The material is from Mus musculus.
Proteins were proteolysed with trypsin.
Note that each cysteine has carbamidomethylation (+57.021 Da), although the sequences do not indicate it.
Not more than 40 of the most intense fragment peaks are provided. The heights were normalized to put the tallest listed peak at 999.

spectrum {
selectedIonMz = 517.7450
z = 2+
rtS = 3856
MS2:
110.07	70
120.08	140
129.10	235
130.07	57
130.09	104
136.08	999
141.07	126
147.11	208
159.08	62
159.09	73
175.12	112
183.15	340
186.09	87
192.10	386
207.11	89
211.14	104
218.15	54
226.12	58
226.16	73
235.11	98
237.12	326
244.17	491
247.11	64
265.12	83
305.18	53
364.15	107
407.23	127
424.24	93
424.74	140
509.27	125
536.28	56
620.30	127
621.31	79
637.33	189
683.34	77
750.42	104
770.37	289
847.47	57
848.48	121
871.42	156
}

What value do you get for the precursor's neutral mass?
1033.475 Da, the result of (m/z minus 1.00728) times 2.

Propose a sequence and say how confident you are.
YTSFEYPK
Assignment confidence: firm, 99%
Alternatives: nothing close

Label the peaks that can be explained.
120.08 [imm(F)], 129.10 [y1-H2O+], 130.09 [y1-NH3+], 136.08 [imm(Y)], 147.11 [y1+], 207.11 [internal-SF-CO], 226.16 [y2-H2O+], 235.11 [internal-SF], 237.12 [a2+], 244.17 [y2+], 247.11 [b2-H2O+], 265.12 [b2+], 364.15 [internal-SFE], 407.23 [y3+], 536.28 [y4+], 683.34 [y5+], 770.37 [y6+], 871.42 [y7+]
Likely interfering peptide: ANPIQGFSAK [z=2] - 186.09 [b2+], 218.15 [y2+], 305.18 [y3+], 509.27 [y5+], 637.33 [y6+], 750.42 [y7+]